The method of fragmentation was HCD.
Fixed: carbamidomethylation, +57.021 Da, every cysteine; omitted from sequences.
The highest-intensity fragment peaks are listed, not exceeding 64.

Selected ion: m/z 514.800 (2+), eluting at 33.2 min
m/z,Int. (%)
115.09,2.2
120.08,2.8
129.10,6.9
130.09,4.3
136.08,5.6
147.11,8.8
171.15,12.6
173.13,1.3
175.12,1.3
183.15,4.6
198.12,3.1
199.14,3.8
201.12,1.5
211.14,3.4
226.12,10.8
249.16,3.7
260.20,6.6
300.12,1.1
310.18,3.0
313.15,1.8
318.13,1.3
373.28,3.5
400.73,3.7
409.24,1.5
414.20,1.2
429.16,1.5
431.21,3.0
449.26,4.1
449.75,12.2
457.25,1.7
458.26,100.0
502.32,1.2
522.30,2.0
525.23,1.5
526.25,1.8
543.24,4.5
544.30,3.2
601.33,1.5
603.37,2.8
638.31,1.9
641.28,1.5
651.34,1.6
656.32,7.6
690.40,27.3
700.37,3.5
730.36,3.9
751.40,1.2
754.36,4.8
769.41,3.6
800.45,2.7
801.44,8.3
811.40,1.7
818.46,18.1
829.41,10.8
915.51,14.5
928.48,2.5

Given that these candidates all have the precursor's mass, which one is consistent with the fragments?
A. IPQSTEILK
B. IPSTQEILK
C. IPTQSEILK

(A)
Matched b and y ions per candidate: 12 for A, 10 for B and 10 for C.

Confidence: 90%
Fragment assignments: 458.26: y8++ | 690.40: y6 | 818.46: y7 | 915.51: y8 | 449.75: y8-NH3++ | 226.12: PQ internal | 147.11: y1 | 801.44: y7-NH3 | 656.32: b6 | 129.10: y1-H2O | 260.20: y2 | 183.15: a2 | 543.24: PQSTE internal | 130.09: y1-NH3 | 449.26: y8-H2O++ | 400.73: y7-H2O++ | 769.41: b7 | 373.28: y3 | 211.14: b2 | 198.12: PQ-CO internal | 431.21: STEI internal | 603.37: y5 | 800.45: y7-H2O | 638.31: b6-H2O | 313.15: PQS internal | 318.13: STE internal | 751.40: b7-H2O | 414.20: PQST internal | 502.32: y4